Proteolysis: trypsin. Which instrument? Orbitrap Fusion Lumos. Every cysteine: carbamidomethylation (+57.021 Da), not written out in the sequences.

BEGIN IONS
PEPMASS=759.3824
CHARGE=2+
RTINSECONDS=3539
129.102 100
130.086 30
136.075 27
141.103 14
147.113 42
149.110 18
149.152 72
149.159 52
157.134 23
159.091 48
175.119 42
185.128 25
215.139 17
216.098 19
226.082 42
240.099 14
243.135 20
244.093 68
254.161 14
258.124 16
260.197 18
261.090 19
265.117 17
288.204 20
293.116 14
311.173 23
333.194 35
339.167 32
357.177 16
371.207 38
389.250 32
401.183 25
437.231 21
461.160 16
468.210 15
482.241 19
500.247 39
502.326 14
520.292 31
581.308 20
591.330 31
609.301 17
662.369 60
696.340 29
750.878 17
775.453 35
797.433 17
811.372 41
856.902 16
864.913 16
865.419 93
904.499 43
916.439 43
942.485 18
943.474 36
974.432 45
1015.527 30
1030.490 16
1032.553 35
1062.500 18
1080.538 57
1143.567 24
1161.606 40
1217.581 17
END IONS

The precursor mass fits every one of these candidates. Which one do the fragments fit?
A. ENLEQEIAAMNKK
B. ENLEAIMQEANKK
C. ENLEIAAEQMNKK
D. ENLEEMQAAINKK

Best fit: A

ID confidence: 99%
Fragment assignments:
m/z 129.10: y1-H2O
m/z 244.09: b2
m/z 662.37: y6
m/z 904.50: y8
m/z 147.11: y1
m/z 226.08: b2-H2O
m/z 1161.61: y10
m/z 775.45: y7
m/z 1032.55: y9
m/z 339.17: b3-H2O
m/z 389.25: y3
m/z 520.29: y4
m/z 591.33: y5
m/z 1015.53: y9-NH3
m/z 130.09: y1-NH3
m/z 581.31: y10++
m/z 216.10: a2
m/z 750.88: parent-NH3++
m/z 357.18: b3
m/z 468.21: b4-H2O